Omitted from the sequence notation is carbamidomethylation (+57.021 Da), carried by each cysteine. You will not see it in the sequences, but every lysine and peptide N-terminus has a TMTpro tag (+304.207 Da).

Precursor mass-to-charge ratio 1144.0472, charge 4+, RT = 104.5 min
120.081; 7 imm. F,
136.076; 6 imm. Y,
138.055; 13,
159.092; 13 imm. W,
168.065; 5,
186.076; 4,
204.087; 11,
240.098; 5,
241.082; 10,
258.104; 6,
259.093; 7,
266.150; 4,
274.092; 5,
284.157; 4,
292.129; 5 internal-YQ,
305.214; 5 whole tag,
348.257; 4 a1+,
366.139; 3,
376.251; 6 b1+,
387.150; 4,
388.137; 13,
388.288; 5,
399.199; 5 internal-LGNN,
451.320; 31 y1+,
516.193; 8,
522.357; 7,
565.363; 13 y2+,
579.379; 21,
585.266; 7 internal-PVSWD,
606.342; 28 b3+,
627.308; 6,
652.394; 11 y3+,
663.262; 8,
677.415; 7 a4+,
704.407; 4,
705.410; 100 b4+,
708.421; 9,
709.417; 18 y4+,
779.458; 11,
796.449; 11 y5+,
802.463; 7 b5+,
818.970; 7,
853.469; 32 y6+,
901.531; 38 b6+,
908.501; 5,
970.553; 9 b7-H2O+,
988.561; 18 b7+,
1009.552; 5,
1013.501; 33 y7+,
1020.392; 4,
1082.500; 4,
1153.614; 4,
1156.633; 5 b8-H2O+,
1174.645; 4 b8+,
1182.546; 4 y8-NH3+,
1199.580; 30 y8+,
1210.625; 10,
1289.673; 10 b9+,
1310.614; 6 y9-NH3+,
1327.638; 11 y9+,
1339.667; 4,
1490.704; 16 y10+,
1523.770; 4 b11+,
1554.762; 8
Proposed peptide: ATEVPVSWDSFNNGDCFILDLGNNIYQWCGSGSNK [99%]
Modified residues: only the fixed ones
Elemental formula: C189[13C]14H300N48[15N]4O64S2
Monoisotopic mass: 4572.1611 Da
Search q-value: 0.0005
Protein match: Gelsolin (Gsn, Q68FP1)
Taxon: Rattus norvegicus
Observed mass: 4572.160 Da

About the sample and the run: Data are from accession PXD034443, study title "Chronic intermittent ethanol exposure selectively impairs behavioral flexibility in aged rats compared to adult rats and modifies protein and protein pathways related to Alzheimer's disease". Derived from Rattus norvegicus. Conditions of this sample: material: hippocampus; time: aged (70 weeks old at start); tmt mix: ethanol gavage and water gavage rats; fraction: 6. Protein cleavage by trypsin. Instrument for these spectra: Q Exactive HF.